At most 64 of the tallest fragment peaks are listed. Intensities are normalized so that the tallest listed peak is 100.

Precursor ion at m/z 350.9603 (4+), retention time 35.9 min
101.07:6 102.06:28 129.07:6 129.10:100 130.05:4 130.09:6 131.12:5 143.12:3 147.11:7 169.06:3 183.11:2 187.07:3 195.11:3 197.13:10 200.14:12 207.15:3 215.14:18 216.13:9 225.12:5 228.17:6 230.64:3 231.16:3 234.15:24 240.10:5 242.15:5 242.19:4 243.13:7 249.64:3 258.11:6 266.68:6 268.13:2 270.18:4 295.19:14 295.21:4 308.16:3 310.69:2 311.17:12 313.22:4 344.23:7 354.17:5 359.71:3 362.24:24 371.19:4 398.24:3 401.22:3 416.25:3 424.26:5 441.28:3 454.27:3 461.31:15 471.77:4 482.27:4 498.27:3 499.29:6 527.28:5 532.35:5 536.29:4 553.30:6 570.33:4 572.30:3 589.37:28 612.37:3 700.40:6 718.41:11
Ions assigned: 101.07: imm. Q | 102.06: imm. E | 129.07: internal-GA | 129.10: y1-H2O | 130.09: y1-NH3 | 147.11: y1 | 169.06: internal-EG-H2O | 183.11: b2-NH3 | 187.07: internal-EG | 197.13: y6(3+) | 200.14: b2 | 215.14: internal-EL-CO | 216.13: y2-H2O | 225.12: internal-EL-H2O | 228.17: internal-VK | 231.16: y4(2+) | 234.15: y2 | 240.10: internal-QE-H2O | 242.15: internal-LQ | 242.19: internal-KL | 243.13: internal-EL | 258.11: internal-QE | 266.68: y5(2+) | 295.19: y6(2+) | 295.21: b3-H2O | 313.22: b3 | 344.23: y3-H2O | 359.71: y7(2+) | 362.24: y3 | 371.19: internal-LQE | 416.25: y8(2+) | 424.26: b4-NH3 | 441.28: b4 | 461.31: y4 | 471.77: y9-H2O(2+) | 499.29: internal-KLQE | 532.35: y5 | 536.29: y10-NH3(2+) | 553.30: b5-NH3 | 570.33: b5 | 589.37: y6 | 700.40: y7-H2O | 718.41: y7
Rank 1: AKLQELEGAVKSK
Probability correct: 99%
Formula: C61H109N17O20
Theoretical neutral mass: 1399.8035 Da
Precursor error: +6.1 ppm
Share of listed intensity explained: 85%
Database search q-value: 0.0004
Measured neutral mass: 1399.812 Da
Order taken from the database: A1-K2

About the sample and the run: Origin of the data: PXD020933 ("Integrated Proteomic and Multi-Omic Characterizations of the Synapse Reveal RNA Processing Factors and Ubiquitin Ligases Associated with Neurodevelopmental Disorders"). Organisms in this study: Homo sapiens and Mus musculus. Recorded for this sample: material: cortex; genotype: wild type; treatment: immunoprecipitation with anti-CUL3; time: adult; extract: immunoprecipitate. The protease used was trypsin. Data were collected with HCD fragmentation on Q Exactive.